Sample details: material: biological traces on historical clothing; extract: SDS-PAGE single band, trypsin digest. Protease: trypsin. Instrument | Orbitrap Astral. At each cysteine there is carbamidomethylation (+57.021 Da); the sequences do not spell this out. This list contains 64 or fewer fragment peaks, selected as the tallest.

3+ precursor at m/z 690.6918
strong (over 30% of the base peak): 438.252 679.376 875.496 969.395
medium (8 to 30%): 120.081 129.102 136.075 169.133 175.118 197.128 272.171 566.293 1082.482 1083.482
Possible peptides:
1. KM[Oxidation]FSNTEDLLPVISFNAK | 0.90
Modifications: oxidation on M2
Elemental formula: C93H148N22O29S
Monoisotopic mass: 2069.0503 Da
Mass error: +1.6 ppm
Matched intensity: 79%
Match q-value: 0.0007
Annotation: imm(F) 120.081, y1-H2O 129.102, int(PV-CO) 169.133, int(PV) 197.128, y8++ 438.252, y5 566.293, y6 679.376, y8 875.496, b8 969.395, b9 1082.482